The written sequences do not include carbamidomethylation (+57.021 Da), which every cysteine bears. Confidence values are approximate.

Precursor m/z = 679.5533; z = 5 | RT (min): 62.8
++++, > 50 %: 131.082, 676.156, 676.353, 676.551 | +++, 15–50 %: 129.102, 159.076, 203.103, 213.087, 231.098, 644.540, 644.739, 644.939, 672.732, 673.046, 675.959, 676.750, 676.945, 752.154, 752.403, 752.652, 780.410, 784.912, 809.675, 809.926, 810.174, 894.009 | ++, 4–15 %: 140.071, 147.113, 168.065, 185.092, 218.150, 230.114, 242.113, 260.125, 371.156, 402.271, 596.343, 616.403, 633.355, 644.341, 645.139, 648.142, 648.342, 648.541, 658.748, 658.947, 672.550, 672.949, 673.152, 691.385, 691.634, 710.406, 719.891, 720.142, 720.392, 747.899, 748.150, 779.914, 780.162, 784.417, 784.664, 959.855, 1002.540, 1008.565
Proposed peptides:
#1 SATEEDTIRMMITQGNMQLKELEKTLALAK	0.90
Modifications: none
Chemical formula: C143H249N39O49S3
Theoretical neutral mass: 3392.7353 Da
Precursor mass error: -1.5 ppm
Share of listed intensity explained: 45%
Protein: LYR motif-containing protein 2 (LYRM2, Q9NU23)
Location: 58-87
Organism: Homo sapiens
Precursor neutral mass: 3392.730 Da
Order not shown by the fragments: S1-A2, E5-M11, T13-Q14, G15-K24, T25-L26, A27-L28
Peaks accounted for:
y1: 147.11
y2: 218.15
y4: 402.27
y6: 616.40
y16++: 894.01
y16+++: 596.34
y18++: 1008.57
y19+++: 710.41
y26+++: 1002.54
b2: 159.08
b3: 260.13
y1-H2O: 129.10
b3-H2O: 242.11
b4-H2O: 371.16
a2: 131.08
parent-H2O^5: 675.96
parent-NH3^5: 676.16
parent-NH3^5 isotope: 676.35
parent-NH3^5 2nd isotope: 676.55
parent-NH3^5 3rd isotope: 676.75

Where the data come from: Sample source (organism): Homo sapiens. Digested with trypsin. Ion dissociation was performed by HCD.